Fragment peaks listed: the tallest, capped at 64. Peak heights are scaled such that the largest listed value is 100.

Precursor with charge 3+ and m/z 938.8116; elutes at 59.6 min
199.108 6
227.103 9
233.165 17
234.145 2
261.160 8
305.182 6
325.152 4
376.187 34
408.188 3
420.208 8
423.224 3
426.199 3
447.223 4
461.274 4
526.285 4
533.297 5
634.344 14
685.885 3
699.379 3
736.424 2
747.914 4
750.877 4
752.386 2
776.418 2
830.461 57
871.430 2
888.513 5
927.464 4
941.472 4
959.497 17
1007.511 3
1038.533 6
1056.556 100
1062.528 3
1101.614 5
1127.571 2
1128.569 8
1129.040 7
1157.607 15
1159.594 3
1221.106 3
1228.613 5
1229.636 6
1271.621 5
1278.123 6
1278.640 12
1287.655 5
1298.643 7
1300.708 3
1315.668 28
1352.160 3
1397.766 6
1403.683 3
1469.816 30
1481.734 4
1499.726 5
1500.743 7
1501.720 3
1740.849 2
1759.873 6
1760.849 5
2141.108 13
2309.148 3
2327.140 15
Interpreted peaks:
  234.145 y2 +SK
  305.182 y3 +A
  420.208 y4 +D
  533.297 y5 +I
  634.344 y6 +T
  830.461 y8 +PV
  1157.607 y11 +TPE
  261.160 b2 +IF
  376.187 b3 +D
  959.497 b8
  1056.556 b9 +P
  1127.571 b10 +A
  1228.613 b11 +T
  1315.668 b12 +S
  1499.726 b14 +PS
  2309.148 y23-NH3
  941.472 b8-H2O
  1038.533 b9-H2O
  1298.643 b12-NH3
  1481.734 b14-H2O
  1740.849 b17-H2O
  871.430 b17-NH3²⁺
  233.165 a2
  199.108 internal TP
  227.103 internal PE
  423.224 internal PEPV
  447.223 internal FDLA
  526.285 internal PVTID
  1500.743 b14 isotope
Matches:
#1 IFDLADQRPATSPSGTTPEPVTIDASK: 99%
Mods: none
Molecular formula: C122H196N32O44
Monoisotopic mass: 2813.4083 Da
Error: +1.7 ppm
Cleavages seen: 15 of 26
Source protein: Serine-threonine kinase receptor-associated protein (SMACR_01566, A0A8S8ZWS6)
Protein positions: 132-158
Species: Sordaria macrospora
Precursor neutral mass: 2813.413 Da
Order not shown by the fragments: I1-F2, L4-R8, P13-S14, G15-T16, T17-E19, P20-V21, S26-K27

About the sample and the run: Sample origin: Sordaria macrospora. Conditions of this sample: strain: R19027 (wild type); genotype: wild type; genome: PRJNA391581; material: mycelium; time: 7 days; medium: BMM liquid medium; method: trypsin digestion, pH 8. The digestion used trypsin.